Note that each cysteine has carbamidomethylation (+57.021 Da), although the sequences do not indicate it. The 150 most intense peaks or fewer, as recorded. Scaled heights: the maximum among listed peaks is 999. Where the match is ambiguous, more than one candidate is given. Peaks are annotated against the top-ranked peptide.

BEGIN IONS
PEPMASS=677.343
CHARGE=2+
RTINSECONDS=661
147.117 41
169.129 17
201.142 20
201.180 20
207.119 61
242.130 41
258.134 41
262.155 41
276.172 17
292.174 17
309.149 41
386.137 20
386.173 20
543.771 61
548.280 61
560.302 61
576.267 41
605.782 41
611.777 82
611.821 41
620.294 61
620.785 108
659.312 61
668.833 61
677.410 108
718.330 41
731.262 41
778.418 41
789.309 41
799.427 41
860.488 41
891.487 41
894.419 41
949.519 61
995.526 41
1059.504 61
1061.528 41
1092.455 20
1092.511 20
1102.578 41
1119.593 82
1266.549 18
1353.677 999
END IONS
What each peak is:
1119.593 y10
207.119 a2
560.302 y10(2+)
668.833 precursor-NH3(2+)
147.117 y1
778.418 y6
891.487 y7
1061.528 b10-NH3
1102.578 y10-NH3
Peptide call: SFGNGIKPYNEK
Confidence: probable
Other candidates: none
Bond coverage: 4 of 11
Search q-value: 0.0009
Neutral mass: 1352.671 Da
Stretches of unproven order: S1-F2, G3-G5, K7-E11

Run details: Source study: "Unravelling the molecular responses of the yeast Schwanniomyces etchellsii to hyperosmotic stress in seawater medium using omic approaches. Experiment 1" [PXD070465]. The sample: organism: Schwanniomyces etchellsii; strain: CECT 11406; material: yeast cells. The proteins were cleaved with trypsin. The mass spectrometer was TripleTOF 6600+.